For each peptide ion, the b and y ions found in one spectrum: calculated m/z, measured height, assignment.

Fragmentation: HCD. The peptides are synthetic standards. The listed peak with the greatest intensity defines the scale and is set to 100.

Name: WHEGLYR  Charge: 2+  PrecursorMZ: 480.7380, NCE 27
1) (175.12 7%) "y1"
2) (324.15 47%) "b2"
3) (338.18 2%) "y2"
4) (387.70 100%) "y6²⁺"
5) (451.27 1%) "y3"
6) (453.19 10%) "b3"
7) (508.29 27%) "y4"
8) (510.21 1%) "b4"
9) (623.29 1%) "b5"
10) (637.33 70%) "y5"
11) (774.39 13%) "y6"
12) (786.36 1%) "b6"

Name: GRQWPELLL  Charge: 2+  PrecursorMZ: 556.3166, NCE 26
1) (132.10 12%) "y1"
2) (214.13 1%) "b2"
3) (245.19 33%) "y2"
4) (313.16 2%) "b5²⁺"
5) (342.19 2%) "b3"
6) (358.27 2%) "y3"
7) (377.69 9%) "b6²⁺"
8) (434.23 64%) "b7²⁺"
9) (490.77 51%) "b8²⁺"
10) (528.27 21%) "b4"
11) (584.37 9%) "y5"
12) (625.32 1%) "b5"
13) (754.36 31%) "b6"
14) (867.45 100%) "b7"
15) (980.53 28%) "b8"

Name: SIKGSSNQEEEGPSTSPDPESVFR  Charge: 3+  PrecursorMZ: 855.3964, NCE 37
1) (175.12 13%) "y1"
2) (201.12 3%) "b2"
3) (322.19 5%) "y2"
4) (367.70 5%) "y6²⁺"
5) (386.24 3%) "b4"
6) (421.26 2%) "y3"
7) (473.27 2%) "b5"
8) (508.29 14%) "y4"
9) (637.33 5%) "y5"
10) (734.38 100%) "y6"
11) (849.41 5%) "y7"
12) (931.45 4%) "b9"
13) (946.46 23%) "y8"
14) (1033.49 11%) "y9"
15) (1134.54 6%) "y10"
16) (1221.57 2%) "y11"
17) (1246.55 3%) "b12"
18) (1318.63 3%) "y12"
19) (1375.65 3%) "y13"

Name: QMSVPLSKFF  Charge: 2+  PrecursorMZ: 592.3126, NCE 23
1) (166.09 4%) "y1"
2) (260.11 14%) "b2"
3) (313.15 10%) "y2"
4) (347.14 6%) "b3"
5) (369.71 20%) "y6²⁺"
6) (419.25 1%) "y7²⁺"
7) (436.24 1%) "b8²⁺"
8) (441.25 4%) "y3"
9) (446.21 7%) "b4"
10) (509.77 4%) "b9²⁺"
11) (528.28 7%) "y4"
12) (528.28 7%) "y9²⁺"
13) (641.37 2%) "y5"
14) (656.34 1%) "b6"
15) (738.42 100%) "y6"
16) (743.38 1%) "b7"
17) (837.49 4%) "y7"
18) (871.47 2%) "b8"
19) (924.52 19%) "y8"
20) (1018.54 1%) "b9"
21) (1055.56 2%) "y9"

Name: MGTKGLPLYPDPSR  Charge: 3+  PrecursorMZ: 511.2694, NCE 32
1) (175.12 6%) "y1"
2) (180.11 1%) "y3²⁺"
3) (189.07 1%) "b2"
4) (262.15 1%) "y2"
5) (286.15 30%) "y5²⁺"
6) (290.12 1%) "b3"
7) (343.19 8%) "b7²⁺"
8) (359.20 100%) "y3"
9) (367.68 3%) "y6²⁺"
10) (474.23 10%) "y4"
11) (475.23 3%) "b5"
12) (571.28 63%) "y5"
13) (588.32 13%) "b6"
14) (685.37 5%) "b7"
15) (734.35 7%) "y6"
16) (798.45 37%) "b8"
17) (847.43 1%) "y7"
18) (961.52 4%) "b9"

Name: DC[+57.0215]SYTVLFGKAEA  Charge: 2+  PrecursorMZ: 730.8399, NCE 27
1) (219.10 10%) "y2"
2) (276.06 74%) "b2"
3) (290.13 9%) "y3"
4) (363.10 41%) "b3"
5) (418.23 16%) "y4"
6) (475.25 92%) "y5"
7) (526.16 7%) "b4"
8) (621.79 9%) "b11²⁺"
9) (622.32 100%) "y6"
10) (627.21 22%) "b5"
11) (686.32 6%) "b12²⁺"
12) (726.28 16%) "b6"
13) (735.40 100%) "y7"
14) (834.47 38%) "y8"
15) (839.36 16%) "b7"
16) (935.52 60%) "y9"
17) (986.43 6%) "b8"
18) (1098.58 23%) "y10"
19) (1185.61 32%) "y11"
20) (1242.58 12%) "b11"

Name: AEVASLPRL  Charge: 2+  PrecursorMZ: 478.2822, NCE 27
1) (132.10 1%) "y1"
2) (201.09 76%) "b2"
3) (288.20 1%) "y2"
4) (293.19 1%) "y5²⁺"
5) (300.16 29%) "b3"
6) (328.71 1%) "y6²⁺"
7) (371.19 6%) "b4"
8) (378.24 7%) "y7²⁺"
9) (385.26 26%) "y3"
10) (442.76 1%) "y8²⁺"
11) (458.22 2%) "b5"
12) (498.34 13%) "y4"
13) (571.31 1%) "b6"
14) (585.37 76%) "y5"
15) (656.41 100%) "y6"
16) (755.48 69%) "y7"
17) (824.46 1%) "b8"
18) (884.52 1%) "y8"

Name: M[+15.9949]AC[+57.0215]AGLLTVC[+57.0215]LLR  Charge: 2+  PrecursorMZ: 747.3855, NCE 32
1) (175.12 11%) "y1"
2) (219.08 25%) "b2"
3) (288.20 5%) "y2"
4) (379.11 42%) "b3"
5) (401.29 5%) "y3"
6) (450.15 5%) "b4"
7) (507.17 5%) "b5"
8) (561.32 23%) "y4"
9) (620.25 6%) "b6"
10) (638.35 4%) "y11²⁺"
11) (660.39 18%) "y5"
12) (733.34 3%) "b7"
13) (761.43 67%) "y6"
14) (874.52 80%) "y7"
15) (987.60 25%) "y8"
16) (1044.62 100%) "y9"
17) (1115.66 73%) "y10"
18) (1275.69 47%) "y11"
19) (1346.73 10%) "y12"